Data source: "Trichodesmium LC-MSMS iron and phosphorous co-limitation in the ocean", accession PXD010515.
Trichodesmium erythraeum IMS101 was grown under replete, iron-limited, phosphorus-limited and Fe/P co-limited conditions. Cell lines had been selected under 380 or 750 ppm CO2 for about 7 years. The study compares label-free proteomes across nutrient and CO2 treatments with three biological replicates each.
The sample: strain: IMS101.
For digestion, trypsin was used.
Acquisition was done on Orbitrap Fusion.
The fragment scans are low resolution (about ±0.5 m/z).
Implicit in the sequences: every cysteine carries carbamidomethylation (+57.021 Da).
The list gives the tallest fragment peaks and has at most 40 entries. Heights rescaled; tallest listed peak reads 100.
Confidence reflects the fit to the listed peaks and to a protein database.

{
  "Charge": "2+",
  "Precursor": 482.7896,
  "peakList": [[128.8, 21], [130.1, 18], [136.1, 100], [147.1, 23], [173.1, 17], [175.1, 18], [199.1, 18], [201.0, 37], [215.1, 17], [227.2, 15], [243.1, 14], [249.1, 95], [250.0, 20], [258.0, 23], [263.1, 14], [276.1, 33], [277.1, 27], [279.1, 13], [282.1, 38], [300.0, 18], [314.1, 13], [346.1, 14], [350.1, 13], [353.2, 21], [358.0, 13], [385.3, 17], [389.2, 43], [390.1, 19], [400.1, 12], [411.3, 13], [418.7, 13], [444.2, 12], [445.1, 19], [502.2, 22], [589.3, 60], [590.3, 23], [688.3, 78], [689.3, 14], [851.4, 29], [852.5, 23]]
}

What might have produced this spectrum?
IYVSLLEK (near certain)

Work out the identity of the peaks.
136.1  imm. Y
147.1  y1+
249.1  a2+
276.1  y2+
277.1  b2+
389.2  y3+
445.1  b4-H2O+
502.2  y4+
589.3  y5+
590.3  y5+ M+1
688.3  y6+
851.4  y7+

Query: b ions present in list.
b2.

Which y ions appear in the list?
y1, y2, y3, y4, y5, y6 and y7.